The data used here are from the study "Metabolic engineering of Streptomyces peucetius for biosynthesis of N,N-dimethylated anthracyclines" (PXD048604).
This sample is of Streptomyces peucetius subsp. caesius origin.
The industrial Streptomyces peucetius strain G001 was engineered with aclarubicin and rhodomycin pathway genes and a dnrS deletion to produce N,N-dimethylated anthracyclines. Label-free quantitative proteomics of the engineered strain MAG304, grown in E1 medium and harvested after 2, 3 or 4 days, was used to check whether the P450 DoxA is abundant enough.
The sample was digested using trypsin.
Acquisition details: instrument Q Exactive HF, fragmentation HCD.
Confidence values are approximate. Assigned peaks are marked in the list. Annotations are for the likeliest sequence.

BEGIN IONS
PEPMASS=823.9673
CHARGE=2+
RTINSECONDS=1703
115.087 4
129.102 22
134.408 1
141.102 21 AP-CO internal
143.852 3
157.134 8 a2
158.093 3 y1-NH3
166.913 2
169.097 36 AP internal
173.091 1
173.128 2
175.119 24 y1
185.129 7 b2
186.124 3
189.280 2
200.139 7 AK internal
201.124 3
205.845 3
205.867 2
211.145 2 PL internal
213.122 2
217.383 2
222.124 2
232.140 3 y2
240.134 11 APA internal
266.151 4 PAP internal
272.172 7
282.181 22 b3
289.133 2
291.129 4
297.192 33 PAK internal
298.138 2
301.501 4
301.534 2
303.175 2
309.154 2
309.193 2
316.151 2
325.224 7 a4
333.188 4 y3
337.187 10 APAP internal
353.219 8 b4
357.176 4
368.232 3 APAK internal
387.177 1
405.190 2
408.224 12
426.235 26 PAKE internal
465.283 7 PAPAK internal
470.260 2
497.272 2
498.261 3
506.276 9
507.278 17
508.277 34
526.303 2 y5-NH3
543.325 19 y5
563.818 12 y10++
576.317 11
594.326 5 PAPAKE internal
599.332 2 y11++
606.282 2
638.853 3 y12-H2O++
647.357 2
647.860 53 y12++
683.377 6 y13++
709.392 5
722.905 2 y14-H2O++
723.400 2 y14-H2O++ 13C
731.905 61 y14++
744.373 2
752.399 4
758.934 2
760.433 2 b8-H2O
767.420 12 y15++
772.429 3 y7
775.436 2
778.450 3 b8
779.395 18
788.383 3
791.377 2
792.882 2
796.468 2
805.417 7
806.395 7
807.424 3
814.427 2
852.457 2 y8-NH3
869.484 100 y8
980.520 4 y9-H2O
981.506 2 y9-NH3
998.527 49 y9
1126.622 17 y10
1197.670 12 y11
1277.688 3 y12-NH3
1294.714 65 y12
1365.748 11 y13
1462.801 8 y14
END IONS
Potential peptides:
* LAPAPAKEPTQPLTGR: 99%
PTMs: none; Chemical formula: C73H123N21O22; Theoretical neutral mass: 1645.9152 Da; Explained intensity: 74%; Bonds covered: 13 of 15; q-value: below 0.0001; Neutral mass: 1645.920 Da